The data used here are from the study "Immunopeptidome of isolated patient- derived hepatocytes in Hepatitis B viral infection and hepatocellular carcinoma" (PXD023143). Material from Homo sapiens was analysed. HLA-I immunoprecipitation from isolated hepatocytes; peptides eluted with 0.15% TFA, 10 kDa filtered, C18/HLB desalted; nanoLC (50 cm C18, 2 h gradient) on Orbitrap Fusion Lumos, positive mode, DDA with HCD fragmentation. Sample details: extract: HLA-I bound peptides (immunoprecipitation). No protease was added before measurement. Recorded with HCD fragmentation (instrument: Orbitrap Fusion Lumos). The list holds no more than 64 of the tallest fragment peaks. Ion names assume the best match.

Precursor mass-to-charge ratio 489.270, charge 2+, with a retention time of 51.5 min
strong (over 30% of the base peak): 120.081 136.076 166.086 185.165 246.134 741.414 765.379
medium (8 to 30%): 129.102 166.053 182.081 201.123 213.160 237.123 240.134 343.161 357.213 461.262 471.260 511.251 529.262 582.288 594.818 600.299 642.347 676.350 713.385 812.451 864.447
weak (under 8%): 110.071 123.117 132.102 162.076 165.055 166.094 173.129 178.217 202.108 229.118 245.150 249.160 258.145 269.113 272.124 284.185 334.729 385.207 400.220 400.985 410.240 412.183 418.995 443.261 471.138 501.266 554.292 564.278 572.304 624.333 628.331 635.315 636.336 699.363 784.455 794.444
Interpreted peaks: 166.086 is y1+, 237.123 is y2+, 636.336 is y6+, 765.379 is y7+, 864.447 is y8+, 213.160 is b2+, 642.347 is b6+, 741.414 is b7+, 812.451 is b8+, 624.333 is b6-H2O+, 794.444 is b8-H2O+, 185.165 is a2+, 784.455 is a8+, 201.123 is int. VE-CO, 229.118 is int. VE, 240.134 is int. EK-H2O, 258.145 is int. EK, 272.124 is int. GDV, 343.161 is int. GDVA, 357.213 is int. VEK, 400.220 is int. KGDV, 120.081 is imm(F)
Proposed peptide: LVEKGDVAF (very high, 99%)
PTMs: none | Formula: C45H72N10O14 | Theoretical neutral mass: 976.5229 Da | Intensity explained: 51% | Neutral mass: 976.525 Da | Order not fixed by the main ion series: K4-D6